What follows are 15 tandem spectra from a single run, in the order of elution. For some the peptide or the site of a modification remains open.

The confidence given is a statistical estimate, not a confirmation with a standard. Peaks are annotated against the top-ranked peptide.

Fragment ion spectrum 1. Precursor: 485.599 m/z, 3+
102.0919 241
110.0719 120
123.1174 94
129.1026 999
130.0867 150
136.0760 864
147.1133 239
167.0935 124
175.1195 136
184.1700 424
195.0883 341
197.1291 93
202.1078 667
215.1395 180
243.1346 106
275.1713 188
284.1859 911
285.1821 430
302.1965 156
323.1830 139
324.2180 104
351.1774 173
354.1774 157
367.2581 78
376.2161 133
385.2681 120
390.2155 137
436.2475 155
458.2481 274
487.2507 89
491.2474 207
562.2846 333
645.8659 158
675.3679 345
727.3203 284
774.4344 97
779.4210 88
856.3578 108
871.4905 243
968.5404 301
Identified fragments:
m/z 147.1133: y1
m/z 275.1713: y3
m/z 491.2474: y5
m/z 562.2846: y6
m/z 675.3679: y7
m/z 774.4344: y8
m/z 871.4905: y9
m/z 436.2475: y9 2+
m/z 968.5404: y10
m/z 645.8659: y13 2+
m/z 779.4210: b7
m/z 390.2155: b7 2+
m/z 129.1026: y1-H2O
m/z 130.0867: y1-NH3
m/z 323.1830: KGH internal
m/z 110.0719: imm H
m/z 136.0760: imm Y
Peptide: YKGHPPVLASEGAK via the M+1 peak
Confidence in the match: very strong, 99%
Next best: none close
Modifications: none
Elemental formula: C66H104N18O19
Matched intensity: 47%
Bond coverage: 9 of 13
Protein match: Small nuclear ribonucleoprotein Sm D3 (SmD3, D7FT20)

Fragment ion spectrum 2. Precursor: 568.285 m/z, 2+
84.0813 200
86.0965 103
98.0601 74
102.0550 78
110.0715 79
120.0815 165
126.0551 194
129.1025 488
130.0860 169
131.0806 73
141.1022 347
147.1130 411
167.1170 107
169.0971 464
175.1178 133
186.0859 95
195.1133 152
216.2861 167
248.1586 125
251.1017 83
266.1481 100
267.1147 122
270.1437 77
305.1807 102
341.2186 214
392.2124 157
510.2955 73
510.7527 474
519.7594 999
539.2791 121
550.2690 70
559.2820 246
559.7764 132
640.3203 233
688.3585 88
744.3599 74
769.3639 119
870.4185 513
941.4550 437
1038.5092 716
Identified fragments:
m/z 147.1130: y1
m/z 248.1586: y2
m/z 305.1807: y3
m/z 392.2124: y4
m/z 539.2791: y5
m/z 270.1437: y5 2+
m/z 640.3203: y6
m/z 769.3639: y7
m/z 870.4185: y8
m/z 941.4550: y9
m/z 1038.5092: y10
m/z 519.7594: y10 2+
m/z 195.1133: b2
m/z 266.1481: b3
m/z 744.3599: b7
m/z 129.1025: y1-H2O
m/z 130.0860: y1-NH3
m/z 510.7527: y10-H2O 2+
m/z 167.1170: a2
m/z 559.2820: precursor-H2O 2+
m/z 559.7764: precursor-NH3 2+
m/z 141.1022: PA-CO internal
m/z 169.0971: PA internal
m/z 84.0813: imm K-NH3
m/z 102.0550: imm E
m/z 120.0815: imm F
Peptide: PPATETFSGTK
Confidence in the match: very strong, 99%
Next best: none close
Modifications: none
Elemental formula: C50H78N12O18
Matched intensity: 82%
Bond coverage: 10 of 10
Protein match: glucose-6-phosphate 1-epimerase (Esi_0203_0052, D7FQL5)

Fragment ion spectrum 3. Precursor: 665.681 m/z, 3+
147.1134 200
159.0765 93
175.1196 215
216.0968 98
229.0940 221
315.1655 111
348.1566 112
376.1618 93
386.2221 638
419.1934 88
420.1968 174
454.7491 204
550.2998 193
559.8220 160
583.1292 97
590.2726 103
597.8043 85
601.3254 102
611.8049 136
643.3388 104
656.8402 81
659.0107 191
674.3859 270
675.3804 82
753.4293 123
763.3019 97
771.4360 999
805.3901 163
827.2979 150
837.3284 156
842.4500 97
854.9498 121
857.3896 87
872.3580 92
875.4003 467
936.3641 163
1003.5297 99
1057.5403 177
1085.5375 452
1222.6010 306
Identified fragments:
m/z 147.1134: y1
m/z 674.3859: y7
m/z 771.4360: y8
m/z 386.2221: y8 2+
m/z 454.7491: y9 2+
m/z 559.8220: y11 2+
m/z 875.4003: b8
m/z 1085.5375: b10
m/z 1222.6010: b11
m/z 611.8049: b11 2+
m/z 753.4293: y8-H2O
m/z 857.3896: b8-H2O
m/z 159.0765: a2
m/z 1057.5403: a10
m/z 659.0107: precursor-H2O 3+
Peptide: EGVGFNRDPIHPPKGSGTK via the M+2 peak
Confidence in the match: strong, 90%
Next best: none close
Modifications: none
Elemental formula: C87H137N27O27
Matched intensity: 59%
Bond coverage: 5 of 18
Protein match: Cytochrome c oxidase subunit Vb (COX5b, D8LFS3)

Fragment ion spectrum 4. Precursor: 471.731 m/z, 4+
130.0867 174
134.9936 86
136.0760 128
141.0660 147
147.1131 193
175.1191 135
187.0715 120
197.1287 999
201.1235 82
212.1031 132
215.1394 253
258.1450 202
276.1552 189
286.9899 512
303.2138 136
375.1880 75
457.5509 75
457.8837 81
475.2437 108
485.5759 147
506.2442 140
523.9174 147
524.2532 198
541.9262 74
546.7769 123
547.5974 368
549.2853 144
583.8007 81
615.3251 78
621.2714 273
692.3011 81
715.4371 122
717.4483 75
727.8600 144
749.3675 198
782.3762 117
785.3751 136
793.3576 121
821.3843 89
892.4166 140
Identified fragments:
m/z 147.1131: y1
m/z 276.1552: y2
m/z 506.2442: y4
m/z 621.2714: y5
m/z 749.3675: y6
m/z 375.1880: y6 2+
m/z 475.2437: y8 2+
m/z 727.8600: y12 2+
m/z 485.5759: y12 3+
m/z 785.3751: y13 2+
m/z 523.9174: y13 3+
m/z 547.5974: y14 3+
m/z 130.0867: y1-NH3
m/z 258.1450: y2-H2O
m/z 215.1394: a2
m/z 187.0715: AD internal
m/z 201.1235: TV internal
m/z 524.2532: y13 3+ isotope
Peptide: EIADSFRDTVKDTEEK via the M+1 peak
Confidence in the match: very strong, 99%
Next best: none close
Modifications: none
Elemental formula: C79H127N21O32
Matched intensity: 46%
Bond coverage: 9 of 15
Protein match: Uncharacterized protein (Esi_0209_0036, D7FQW4)

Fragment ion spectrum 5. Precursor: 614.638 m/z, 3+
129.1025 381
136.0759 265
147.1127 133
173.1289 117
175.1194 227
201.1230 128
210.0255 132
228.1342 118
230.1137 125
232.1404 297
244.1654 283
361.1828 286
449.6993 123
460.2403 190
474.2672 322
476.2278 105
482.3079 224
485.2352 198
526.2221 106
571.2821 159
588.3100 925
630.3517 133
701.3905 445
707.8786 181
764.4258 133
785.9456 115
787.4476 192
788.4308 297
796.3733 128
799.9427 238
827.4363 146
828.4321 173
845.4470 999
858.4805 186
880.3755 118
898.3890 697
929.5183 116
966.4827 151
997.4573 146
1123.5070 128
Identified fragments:
m/z 175.1194: y1
m/z 232.1404: y2
m/z 361.1828: y3
m/z 474.2672: y4
m/z 588.3100: y5
m/z 701.3905: y6
m/z 788.4308: y7
m/z 845.4470: y8
m/z 526.2221: b5
m/z 898.3890: b9
m/z 449.6993: b9 2+
m/z 997.4573: b10
m/z 571.2821: y5-NH3
m/z 827.4363: y8-H2O
m/z 880.3755: b9-H2O
m/z 1123.5070: b12-H2O
m/z 173.1289: SL-CO internal
m/z 201.1230: SL internal
m/z 228.1342: LN internal
Peptide: VSDHSLSDGVGSLNLEGR
Confidence in the match: very strong, 99%
Next best: none close
Modifications: none
Elemental formula: C75H124N24O30
Matched intensity: 60%
Bond coverage: 10 of 17
Protein match: Adhesin domain-containing protein (Esi_0024_0144, D8LJ91)

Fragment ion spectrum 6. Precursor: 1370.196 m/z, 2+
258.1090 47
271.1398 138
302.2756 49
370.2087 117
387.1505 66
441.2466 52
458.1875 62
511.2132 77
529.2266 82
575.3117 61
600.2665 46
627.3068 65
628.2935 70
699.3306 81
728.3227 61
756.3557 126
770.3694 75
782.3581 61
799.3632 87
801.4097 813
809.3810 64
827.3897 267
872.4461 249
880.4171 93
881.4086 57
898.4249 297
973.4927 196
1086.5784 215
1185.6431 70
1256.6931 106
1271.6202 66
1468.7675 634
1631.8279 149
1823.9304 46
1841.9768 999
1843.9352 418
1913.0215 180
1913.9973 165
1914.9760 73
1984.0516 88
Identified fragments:
m/z 575.3117: y5
m/z 801.4097: y7
m/z 872.4461: y8
m/z 973.4927: y9
m/z 1086.5784: y10
m/z 1185.6431: y11
m/z 1256.6931: y12
m/z 1468.7675: y14
m/z 1631.8279: y15
m/z 1841.9768: y17
m/z 1913.0215: y18
m/z 1984.0516: y19
m/z 271.1398: b4
m/z 370.2087: b5
m/z 627.3068: b7
m/z 756.3557: b8
m/z 827.3897: b9
m/z 898.4249: b10
m/z 1271.6202: b13
m/z 1823.9304: y17-H2O
m/z 809.3810: b9-H2O
m/z 880.4171: b10-H2O
m/z 881.4086: b10-NH3
m/z 258.1090: QE internal
m/z 387.1505: QEE internal
m/z 458.1875: QEEA internal
Peptide: GAAAVQEEAAPLYPDAVLTAPETQQAK
Confidence in the match: very strong, 99%
Next best: none close
Modifications: none
Elemental formula: C120H191N31O42
Matched intensity: 79%
Bond coverage: 15 of 26
Protein match: Mitochondrial Processing Peptidase beta subunit (MPP, D8LCM5)

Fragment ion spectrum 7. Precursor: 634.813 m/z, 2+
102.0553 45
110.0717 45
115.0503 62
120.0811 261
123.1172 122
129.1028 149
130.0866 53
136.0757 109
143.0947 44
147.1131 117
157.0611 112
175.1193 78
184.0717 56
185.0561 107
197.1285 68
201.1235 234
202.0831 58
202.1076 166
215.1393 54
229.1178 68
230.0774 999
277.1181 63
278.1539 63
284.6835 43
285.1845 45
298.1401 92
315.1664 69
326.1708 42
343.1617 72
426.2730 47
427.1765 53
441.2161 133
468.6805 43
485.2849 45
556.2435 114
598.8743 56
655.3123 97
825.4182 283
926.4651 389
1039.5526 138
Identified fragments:
m/z 147.1131: y1
m/z 278.1539: y2
m/z 441.2161: y3
m/z 556.2435: y4
m/z 655.3123: y5
m/z 825.4182: y7
m/z 926.4651: y8
m/z 1039.5526: y9
m/z 230.0774: b2
m/z 343.1617: b3
m/z 129.1028: y1-H2O
m/z 130.0866: y1-NH3
m/z 202.0831: a2
m/z 315.1664: a3
m/z 197.1285: IT-H2O internal
m/z 201.1235: N[Deamidated]I-CO internal
m/z 215.1393: IT internal
m/z 229.1178: N[Deamidated]I internal
m/z 136.0757: imm Y
Peptide: NN[Deamidated]ITGLVDYMK
Confidence in the match: weak, 60%
Next best: N[Deamidated]NITGLVDYMK, very weak, 35%
Protein match: Photosystem II extrinsic protein V (psbV, D1J771)

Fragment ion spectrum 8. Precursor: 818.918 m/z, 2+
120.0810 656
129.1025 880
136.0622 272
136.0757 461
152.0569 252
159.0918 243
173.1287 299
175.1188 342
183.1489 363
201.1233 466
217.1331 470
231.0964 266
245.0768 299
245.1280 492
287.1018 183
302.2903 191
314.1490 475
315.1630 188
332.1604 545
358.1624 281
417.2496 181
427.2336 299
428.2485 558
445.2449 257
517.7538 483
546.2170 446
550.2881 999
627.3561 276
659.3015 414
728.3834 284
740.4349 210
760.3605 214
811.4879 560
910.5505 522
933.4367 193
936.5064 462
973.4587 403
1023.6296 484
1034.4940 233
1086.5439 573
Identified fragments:
m/z 550.2881: y5
m/z 315.1630: b3
m/z 428.2485: b4
m/z 973.4587: b9
m/z 1086.5439: b10
m/z 201.1233: y2-H2O
m/z 314.1490: PFS-H2O internal
m/z 332.1604: PFS internal
m/z 445.2449: IPFS internal
m/z 546.2170: PFDDA internal
m/z 659.3015: PFDDAI internal
m/z 120.0810: imm F
Peptide: GEKIPFDDAIPFSLS via the M+1 peak
Confidence in the match: moderate, 80%
Next best: anything else, very weak, 20%

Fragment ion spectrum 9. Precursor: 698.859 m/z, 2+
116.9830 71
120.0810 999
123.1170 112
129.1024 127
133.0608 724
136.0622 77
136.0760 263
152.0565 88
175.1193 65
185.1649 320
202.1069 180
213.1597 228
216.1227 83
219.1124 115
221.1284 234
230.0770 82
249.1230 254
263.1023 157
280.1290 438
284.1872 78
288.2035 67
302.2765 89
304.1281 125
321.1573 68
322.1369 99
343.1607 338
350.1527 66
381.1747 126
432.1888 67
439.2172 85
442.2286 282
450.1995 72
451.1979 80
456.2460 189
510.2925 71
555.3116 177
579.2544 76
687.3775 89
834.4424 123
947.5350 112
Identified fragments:
m/z 133.0608: y1
m/z 280.1290: y2
m/z 381.1747: y3
m/z 213.1597: b2
m/z 442.2286: b4
m/z 555.3116: b5
m/z 263.1023: y2-NH3
m/z 185.1649: a2
m/z 221.1284: TF-CO internal
m/z 230.0770: ND internal
m/z 249.1230: TF internal
m/z 304.1281: GYT-H2O internal
m/z 322.1369: GYT internal
m/z 343.1607: IND internal
m/z 456.2460: INDL internal
m/z 120.0810: imm F
m/z 136.0760: imm Y
Peptide: VINDLLGAGYTFN
Confidence in the match: very strong, 99%
Next best: none close
Modifications: none
Elemental formula: C64H97N15O20
Matched intensity: 71%
Bond coverage: 6 of 12

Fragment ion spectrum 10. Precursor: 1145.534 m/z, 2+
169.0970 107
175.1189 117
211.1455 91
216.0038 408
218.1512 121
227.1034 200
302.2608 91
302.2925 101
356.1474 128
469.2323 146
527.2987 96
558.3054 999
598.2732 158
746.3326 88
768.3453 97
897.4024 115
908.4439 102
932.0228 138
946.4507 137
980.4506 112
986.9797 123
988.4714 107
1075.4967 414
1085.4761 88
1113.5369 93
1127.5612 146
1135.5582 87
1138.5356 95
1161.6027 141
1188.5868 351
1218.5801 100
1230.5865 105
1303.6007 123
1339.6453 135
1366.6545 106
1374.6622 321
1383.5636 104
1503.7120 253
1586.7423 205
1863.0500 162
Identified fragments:
m/z 218.1512: y2
m/z 558.3054: y5
m/z 988.4714: y9
m/z 1075.4967: y10
m/z 1188.5868: y11
m/z 1374.6622: y12
m/z 1503.7120: y13
m/z 768.3453: b7-H2O
m/z 356.1474: PEE internal
m/z 598.2732: PEELE internal
Peptide: ESTPEELEWLSSDDIPGWAK via the M+1 peak
Confidence in the match: strong, 90%
Next best: none close
Modifications: none
Elemental formula: C102H149N23O37
Matched intensity: 43%
Bond coverage: 7 of 19
Protein match: Transmembrane protein (Esi_0294_0033, D7FVL0)

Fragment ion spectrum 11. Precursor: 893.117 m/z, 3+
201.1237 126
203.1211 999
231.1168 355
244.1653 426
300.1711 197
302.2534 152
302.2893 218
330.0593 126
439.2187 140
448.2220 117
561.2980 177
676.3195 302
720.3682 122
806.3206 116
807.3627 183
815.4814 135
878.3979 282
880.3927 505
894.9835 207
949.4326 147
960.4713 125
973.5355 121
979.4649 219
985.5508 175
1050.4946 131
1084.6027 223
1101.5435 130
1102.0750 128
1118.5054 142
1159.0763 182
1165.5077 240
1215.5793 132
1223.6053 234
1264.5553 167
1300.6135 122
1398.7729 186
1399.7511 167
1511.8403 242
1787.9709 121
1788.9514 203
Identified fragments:
m/z 244.1653: y2
m/z 985.5508: y8
m/z 1084.6027: y9
m/z 1398.7729: y12
m/z 1511.8403: y13
m/z 1787.9709: y15
m/z 1159.0763: y20 2+
m/z 1223.6053: y21 2+
m/z 231.1168: b2
m/z 203.1211: a2
Peptide: VMEDGEEVFELSNIVNEAWKLPK via the M+1 peak
Confidence in the match: strong, 90%
Next best: none close
Modifications: none
Elemental formula: C120H186N28O39S
Matched intensity: 37%
Bond coverage: 8 of 22
Protein match: Imm downregulated 15 (Esi_0008_0225, D7G761)

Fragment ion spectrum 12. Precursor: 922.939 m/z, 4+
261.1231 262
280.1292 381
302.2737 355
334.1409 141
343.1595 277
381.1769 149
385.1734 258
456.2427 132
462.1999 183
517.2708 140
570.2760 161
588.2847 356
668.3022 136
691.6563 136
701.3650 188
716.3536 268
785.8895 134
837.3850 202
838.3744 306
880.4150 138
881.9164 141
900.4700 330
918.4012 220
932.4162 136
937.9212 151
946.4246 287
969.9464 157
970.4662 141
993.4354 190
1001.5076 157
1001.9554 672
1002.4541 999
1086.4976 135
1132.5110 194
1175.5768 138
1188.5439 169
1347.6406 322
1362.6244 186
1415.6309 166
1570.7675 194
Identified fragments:
m/z 280.1292: y2
m/z 381.1769: y3
m/z 1086.4976: y10
m/z 588.2847: b6
m/z 701.3650: b7
m/z 837.3850: b15 2+
m/z 937.9212: b17 2+
m/z 1001.9554: b18 2+
m/z 1188.5439: b21 2+
m/z 570.2760: b6-H2O
m/z 918.4012: b9-NH3
m/z 993.4354: b18-NH3 2+
m/z 343.1595: IND internal
m/z 456.2427: IIND internal
m/z 1002.4541: b18 2+ isotope
Peptide: AAQM[Oxidation]GILAM[Dioxidation]MVHEELSNQPYIINDLVGASYTFN
Confidence in the match: very weak, 25%
Next best: AAQM[Oxidation]GILAMM[Dioxidation]VHEELSNQPYIINDLVGASYTFN, very weak, 15%; anything else, weak, 60%

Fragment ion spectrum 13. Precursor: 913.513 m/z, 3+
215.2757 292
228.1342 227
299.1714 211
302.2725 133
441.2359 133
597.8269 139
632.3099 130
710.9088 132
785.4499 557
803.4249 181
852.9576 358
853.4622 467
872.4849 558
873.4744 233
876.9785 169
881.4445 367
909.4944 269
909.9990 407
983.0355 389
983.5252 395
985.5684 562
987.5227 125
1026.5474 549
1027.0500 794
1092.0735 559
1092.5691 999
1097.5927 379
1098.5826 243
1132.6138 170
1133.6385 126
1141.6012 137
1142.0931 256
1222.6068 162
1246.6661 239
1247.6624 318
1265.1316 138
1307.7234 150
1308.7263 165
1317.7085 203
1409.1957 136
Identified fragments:
m/z 785.4499: y7
m/z 872.4849: y8
m/z 985.5684: y9
m/z 1132.6138: y10
m/z 1246.6661: y11
m/z 1317.7085: y12
m/z 1097.5927: b10
m/z 597.8269: b11 2+
m/z 1307.7234: b12
m/z 710.9088: b13 2+
m/z 876.9785: b16 2+
m/z 1141.6012: y21-H2O 2+
m/z 1142.0931: y21-NH3 2+
m/z 299.1714: LAN internal
m/z 1247.6624: y11 isotope
m/z 1308.7263: b12 isotope
Peptide: IRPAQLTTTDPLLANFLSPLLEGTR via the M+1 peak
Confidence in the match: strong, 90%
Next best: none close
Modifications: none
Elemental formula: C123H205N33O37
Matched intensity: 36%
Bond coverage: 9 of 24
Protein match: MYND-type domain-containing protein (Esi_0611_0005, D7G522)

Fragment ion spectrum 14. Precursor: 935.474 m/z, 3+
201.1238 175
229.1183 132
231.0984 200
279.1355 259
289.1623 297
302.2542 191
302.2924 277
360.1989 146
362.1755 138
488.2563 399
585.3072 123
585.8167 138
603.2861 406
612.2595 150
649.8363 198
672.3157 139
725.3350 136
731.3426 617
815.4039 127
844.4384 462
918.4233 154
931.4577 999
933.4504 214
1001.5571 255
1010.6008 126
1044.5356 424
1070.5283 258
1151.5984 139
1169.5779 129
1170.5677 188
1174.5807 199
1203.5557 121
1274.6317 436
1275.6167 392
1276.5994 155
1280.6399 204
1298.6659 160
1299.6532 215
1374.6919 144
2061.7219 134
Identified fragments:
m/z 289.1623: y3
m/z 360.1989: y4
m/z 488.2563: y6
m/z 603.2861: y7
m/z 731.3426: y8
m/z 844.4384: y9
m/z 931.4577: y10
m/z 1044.5356: y11
m/z 1274.6317: y13
m/z 1298.6659: b14
m/z 1151.5984: b13-H2O
m/z 1280.6399: b14-H2O
m/z 201.1238: TV internal
m/z 229.1183: VE internal
m/z 231.0984: TE internal
Peptide: VAATVGQGGDTLVEMVTELSLQDGAAGGR via the M+2 peak
Confidence in the match: strong, 90%
Next best: none close
Modifications: none
Elemental formula: C116H196N34O44S
Matched intensity: 53%
Bond coverage: 10 of 28
Protein match: protochlorophyllide reductase (Esi_0290_0015, D7FVG7)

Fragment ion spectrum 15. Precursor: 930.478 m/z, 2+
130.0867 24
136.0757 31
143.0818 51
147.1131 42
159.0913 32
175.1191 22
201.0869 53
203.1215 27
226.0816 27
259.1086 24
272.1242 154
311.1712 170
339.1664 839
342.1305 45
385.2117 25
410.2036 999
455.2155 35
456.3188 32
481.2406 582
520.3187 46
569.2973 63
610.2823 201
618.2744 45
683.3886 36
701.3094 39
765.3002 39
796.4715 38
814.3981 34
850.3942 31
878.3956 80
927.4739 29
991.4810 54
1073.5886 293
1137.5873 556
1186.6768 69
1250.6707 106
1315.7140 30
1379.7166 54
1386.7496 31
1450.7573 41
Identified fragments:
m/z 147.1131: y1
m/z 520.3187: y4
m/z 796.4715: y6
m/z 1137.5873: y9
m/z 569.2973: y9 2+
m/z 1250.6707: y10
m/z 1379.7166: y11
m/z 1450.7573: y12
m/z 226.0816: b3
m/z 339.1664: b4
m/z 410.2036: b5
m/z 481.2406: b6
m/z 610.2823: b7
m/z 130.0867: y1-NH3
m/z 456.3188: y4-CH4SO
m/z 1073.5886: y9-CH4SO
m/z 1186.6768: y10-CH4SO
m/z 1315.7140: y11-CH4SO
m/z 1386.7496: y12-CH4SO
m/z 311.1712: a4
m/z 143.0818: AA internal
m/z 201.0869: AE internal
m/z 272.1242: AAE internal
m/z 342.1305: PED internal
m/z 385.2117: LAAE internal
m/z 455.2155: IPED internal
m/z 618.2744: PEDLY internal
m/z 136.0757: imm Y
Peptide: AN[Ammonia-loss]GLAAEIPEDLYM[Oxidation]LIK
Confidence in the match: moderate, 70%
Next best: anything else, very weak, 30%

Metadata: The analysed material came from Ectocarpus siliculosus. Histones acid-extracted from isolated nuclei, TCA-precipitated, separated on 14% SDS-PAGE; bands excised and digested with trypsin/LysC (or chymotrypsin, ArgC, elastase); nanoLC-MS/MS on Q Exactive HF-X or TripleTOF 6600, Mascot search. Sample conditions: strain: Ec32; material: histones from isolated nuclei; extract: acid-extracted histones, SDS-PAGE gel band, protease digest. Peptides were generated by digestion with trypsin. The mass spectrometer used was Q Exactive HF-X, with HCD as the fragmentation method.